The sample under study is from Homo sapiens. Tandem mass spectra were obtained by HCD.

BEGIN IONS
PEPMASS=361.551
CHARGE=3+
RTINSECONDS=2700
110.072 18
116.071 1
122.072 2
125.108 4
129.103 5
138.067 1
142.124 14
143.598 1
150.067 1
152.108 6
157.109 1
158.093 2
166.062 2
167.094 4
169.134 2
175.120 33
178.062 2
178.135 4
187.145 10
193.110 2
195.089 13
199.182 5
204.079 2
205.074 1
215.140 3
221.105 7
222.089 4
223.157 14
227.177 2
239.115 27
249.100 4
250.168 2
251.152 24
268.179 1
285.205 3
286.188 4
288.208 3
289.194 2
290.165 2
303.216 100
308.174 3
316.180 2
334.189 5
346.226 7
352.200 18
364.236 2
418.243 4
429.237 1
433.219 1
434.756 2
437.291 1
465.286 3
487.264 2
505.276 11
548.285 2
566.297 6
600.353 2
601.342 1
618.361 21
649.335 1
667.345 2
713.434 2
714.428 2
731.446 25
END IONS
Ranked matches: {"LTHLLSDKR": "99%"}
Molecular formula: C47H83N15O14; Monoisotopic mass: 1081.6244 Da; Bond coverage: 7 of 8; From protein: ADP-ribosylation factor-like protein 13A (ARL13A, Q5H913); Taxon: Homo sapiens; Measured neutral mass: 1081.631 Da; Residues the ladder does not order: L1-T2
Peaks accounted for:
* 110.072 = imm H
* 143.598 = y2-NH3^2+
* 157.109 = y1-H2O
* 158.093 = y1-NH3
* 175.120 = y1
* 187.145 = a2
* 199.182 = LL-CO internal
* 215.140 = b2
* 221.105 = TH-H2O internal
* 223.157 = HL-CO internal
* 227.177 = LL internal
* 239.115 = TH internal
* 251.152 = HL internal
* 285.205 = y2-H2O
* 286.188 = y2-NH3
* 303.216 = y2
* 334.189 = b3-H2O
* 352.200 = b3
* 364.236 = HLL internal
* 418.243 = y3
* 429.237 = LLSD internal
* 434.756 = y7^2+
* 437.291 = a4
* 465.286 = b4
* 487.264 = y4-H2O
* 505.276 = y4
* 600.353 = y5-H2O
* 618.361 = y5
* 713.434 = y6-H2O
* 731.446 = y6